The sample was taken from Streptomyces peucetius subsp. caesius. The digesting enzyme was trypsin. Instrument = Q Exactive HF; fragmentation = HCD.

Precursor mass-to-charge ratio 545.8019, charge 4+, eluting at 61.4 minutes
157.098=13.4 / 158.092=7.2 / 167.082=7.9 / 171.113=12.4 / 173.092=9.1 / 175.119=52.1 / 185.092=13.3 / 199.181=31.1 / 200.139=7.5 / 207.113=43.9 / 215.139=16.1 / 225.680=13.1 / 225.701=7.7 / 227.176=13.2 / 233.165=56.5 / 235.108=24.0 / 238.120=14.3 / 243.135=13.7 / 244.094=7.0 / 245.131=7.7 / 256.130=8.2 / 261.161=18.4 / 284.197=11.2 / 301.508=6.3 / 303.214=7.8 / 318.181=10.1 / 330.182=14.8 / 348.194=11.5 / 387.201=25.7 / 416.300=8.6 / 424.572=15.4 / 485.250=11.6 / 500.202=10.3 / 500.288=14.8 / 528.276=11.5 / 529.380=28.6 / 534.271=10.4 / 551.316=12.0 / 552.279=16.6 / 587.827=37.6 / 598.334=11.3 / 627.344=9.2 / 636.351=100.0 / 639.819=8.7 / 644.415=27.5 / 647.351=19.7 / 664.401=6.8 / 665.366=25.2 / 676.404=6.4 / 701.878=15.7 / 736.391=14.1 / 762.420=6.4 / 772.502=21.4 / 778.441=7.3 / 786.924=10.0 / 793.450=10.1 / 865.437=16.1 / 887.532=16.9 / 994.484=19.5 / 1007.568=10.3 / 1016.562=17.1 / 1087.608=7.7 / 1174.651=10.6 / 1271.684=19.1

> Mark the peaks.
175.119 (y1 +R); 303.214 (y2 +K); 416.300 (y3 +I); 529.380 (y4 +L); 644.415 (y5 +D); 772.502 (y6 +K); 887.532 (y7 +D); 1016.562 (y8 +E); 1087.608 (y9 +A); 1174.651 (y10 +S); 587.827 (y10^2); 1271.684 (y11 +P); 636.351 (y11^2); 424.572 (y11^3); 701.878 (y12^2 +M); 786.924 (y14^2 +GL); 261.161 (b2 +FL); 348.194 (b3 +S); 665.366 (b6 +FIG); 778.441 (b7 +L); 158.092 (y1-NH3); 200.139 (y3-NH3^2); 627.344 (y11-H2O^2); 330.182 (b3-H2O); 647.351 (b6-H2O); 233.165 (a2); 157.098 (int. PS-CO); 167.082 (int. PS-H2O); 171.113 (int. IG); 185.092 (int. PS); 199.181 (int. LI-CO); 207.113 (int. SF-CO); 227.176 (int. LI); 235.108 (int. SF); 238.120 (int. PSA-H2O); 245.131 (int. LM); 256.130 (int. PSA); 284.197 (int. IGL); 318.181 (int. FIG); 500.202 (int. PSAED)

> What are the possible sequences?
FLSFIGLMPSAEDKDLIKR
Conf.: firm, 99%

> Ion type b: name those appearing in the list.
b2, b3, b6 and b7.

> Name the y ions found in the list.
y1, y2, y3, y4, y5, y6, y7, y8, y9, y10, y11, y12 and y14.